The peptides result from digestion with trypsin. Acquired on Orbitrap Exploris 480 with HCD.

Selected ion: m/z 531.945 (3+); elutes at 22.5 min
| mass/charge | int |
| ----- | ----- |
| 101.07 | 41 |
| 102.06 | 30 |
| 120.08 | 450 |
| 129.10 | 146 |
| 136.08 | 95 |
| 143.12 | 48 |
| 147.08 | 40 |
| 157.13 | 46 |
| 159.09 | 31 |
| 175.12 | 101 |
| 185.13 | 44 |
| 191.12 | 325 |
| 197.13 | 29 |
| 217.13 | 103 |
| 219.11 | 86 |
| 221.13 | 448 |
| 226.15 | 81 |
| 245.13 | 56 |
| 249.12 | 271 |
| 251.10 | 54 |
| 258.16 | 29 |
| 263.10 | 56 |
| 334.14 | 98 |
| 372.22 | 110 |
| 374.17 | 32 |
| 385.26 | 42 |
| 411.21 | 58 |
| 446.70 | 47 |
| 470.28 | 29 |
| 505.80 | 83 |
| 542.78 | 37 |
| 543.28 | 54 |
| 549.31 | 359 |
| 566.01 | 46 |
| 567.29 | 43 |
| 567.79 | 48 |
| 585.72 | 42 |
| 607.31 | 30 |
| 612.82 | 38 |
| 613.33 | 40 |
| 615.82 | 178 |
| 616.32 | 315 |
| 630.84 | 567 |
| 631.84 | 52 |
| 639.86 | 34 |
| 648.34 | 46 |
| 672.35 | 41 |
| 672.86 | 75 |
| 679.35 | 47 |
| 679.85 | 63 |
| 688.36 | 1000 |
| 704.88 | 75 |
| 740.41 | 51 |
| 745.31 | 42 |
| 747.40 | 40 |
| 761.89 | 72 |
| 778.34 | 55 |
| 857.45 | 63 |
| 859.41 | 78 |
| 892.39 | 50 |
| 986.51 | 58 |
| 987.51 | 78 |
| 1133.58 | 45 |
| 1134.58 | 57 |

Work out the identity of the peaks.
y12++	688.36
y11++	630.84
immonium F	120.08
y10++	549.31
a2	191.12
y1	175.12
b3	334.14
immonium Y	136.08
b2	219.11
y9++	505.80
y13++	761.89
y12-NH3++	679.85
internal FD	263.10
internal YS	251.10
y12-H2O++	679.35
y3	385.26
internal VP	197.13
y8++	470.28

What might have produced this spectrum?
AFDYSANNARVPLR, secure, 99%
Probable second peptide in the scan: TFIPFEGKHYPKQ (3+, m/z 531.28): y1 147.08, b2 249.12, y3 372.22, y5 672.35, y8 986.51, y9 1133.58